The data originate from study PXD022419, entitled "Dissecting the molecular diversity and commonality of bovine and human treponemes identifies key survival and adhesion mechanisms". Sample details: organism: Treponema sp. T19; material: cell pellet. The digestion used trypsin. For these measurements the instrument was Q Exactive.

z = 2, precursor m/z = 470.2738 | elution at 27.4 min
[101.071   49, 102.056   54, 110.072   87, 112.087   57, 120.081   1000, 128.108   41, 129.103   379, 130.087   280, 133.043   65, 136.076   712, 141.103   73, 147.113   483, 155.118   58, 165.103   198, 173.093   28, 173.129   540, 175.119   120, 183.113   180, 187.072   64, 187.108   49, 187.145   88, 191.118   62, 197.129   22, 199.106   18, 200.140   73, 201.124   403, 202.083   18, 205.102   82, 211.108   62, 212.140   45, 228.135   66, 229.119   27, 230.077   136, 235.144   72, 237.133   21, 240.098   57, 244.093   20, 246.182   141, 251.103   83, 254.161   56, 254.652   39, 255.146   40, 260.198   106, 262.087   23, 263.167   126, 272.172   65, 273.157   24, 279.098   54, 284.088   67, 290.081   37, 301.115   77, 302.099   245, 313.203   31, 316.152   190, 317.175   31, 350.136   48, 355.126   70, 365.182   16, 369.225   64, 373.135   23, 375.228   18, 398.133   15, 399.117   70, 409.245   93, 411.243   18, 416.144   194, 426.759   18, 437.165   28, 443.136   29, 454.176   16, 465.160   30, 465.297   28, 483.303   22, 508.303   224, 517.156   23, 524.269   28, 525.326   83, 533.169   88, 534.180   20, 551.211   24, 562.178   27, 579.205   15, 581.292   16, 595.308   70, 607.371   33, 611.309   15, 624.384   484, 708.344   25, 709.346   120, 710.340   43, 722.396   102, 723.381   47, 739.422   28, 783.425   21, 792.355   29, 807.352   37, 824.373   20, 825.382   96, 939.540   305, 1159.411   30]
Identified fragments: 175.119 y1 +R | 272.172 y2 +P | 525.326 y4 +PR | 263.167 y4++ | 739.422 y6 +DV | 426.759 y7++ +L | 201.124 b2 +SL | 316.152 b3 +D | 254.161 y2-H2O | 255.146 y2-NH3 | 411.243 y3-NH3 | 508.303 y4-NH3 | 254.652 y4-NH3++ | 607.371 y5-NH3 | 722.396 y6-NH3 | 183.113 b2-H2O | 173.129 a2 | 939.540 precursor | 112.087 imm R-NH3
Candidate peptides:
1. SLDVPRPR: 0.98
PTMs: none; Calculated mass: 938.5298 Da; Share of listed intensity explained: 26%; Source protein: Uncharacterized protein TP-0789 domain-containing protein (HMPREF9195_01203, A0AA87NMH0); Location: 34-41; Residues the ladder does not order: P5-R6
Probably co-isolated: INDADYVK (2+, m/z 469.24): 147.113 y1 | 228.135 b2 | 246.182 y2 | 409.245 y3 | 524.269 y4 | 595.308 y5 | 710.340 y6